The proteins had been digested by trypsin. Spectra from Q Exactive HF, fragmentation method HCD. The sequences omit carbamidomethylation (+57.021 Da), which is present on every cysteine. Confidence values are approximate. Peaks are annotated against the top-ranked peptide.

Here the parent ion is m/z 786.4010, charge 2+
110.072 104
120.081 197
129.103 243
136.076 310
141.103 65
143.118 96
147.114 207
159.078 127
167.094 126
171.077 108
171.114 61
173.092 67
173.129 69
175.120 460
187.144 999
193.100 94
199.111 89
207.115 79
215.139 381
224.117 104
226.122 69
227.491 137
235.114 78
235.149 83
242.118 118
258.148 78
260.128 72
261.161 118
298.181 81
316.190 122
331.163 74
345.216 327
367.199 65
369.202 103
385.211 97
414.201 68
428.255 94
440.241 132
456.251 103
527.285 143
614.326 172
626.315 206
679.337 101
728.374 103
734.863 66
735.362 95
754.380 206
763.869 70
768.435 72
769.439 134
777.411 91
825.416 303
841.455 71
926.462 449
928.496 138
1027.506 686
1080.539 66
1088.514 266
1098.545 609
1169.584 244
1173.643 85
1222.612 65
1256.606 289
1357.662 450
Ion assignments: 175.120 (y_1), 369.202 (y_3), 440.241 (y_4), 626.315 (y_5), 754.380 (y_6), 825.416 (y_7), 926.462 (y_8), 1027.506 (y_9), 1098.545 (y_10), 1169.584 (y_11), 1256.606 (y_12), 1357.662 (y_13), 679.337 (y_13²⁺), 215.139 (b_2), 316.190 (b_3), 1080.539 (y_10-H2O), 298.181 (b_3-H2O), 385.211 (b_4-H2O), 456.251 (b_5-H2O), 527.285 (b_6-H2O), 187.144 (a_2), 159.078 (SA internal), 173.092 (AT internal), 331.163 (TSAA internal), 110.072 (imm(H))
Possible peptides:
1) TITSAATTAQWAGHR (prob. 99%)
Modified residues: none | Elemental formula: C67H106N22O22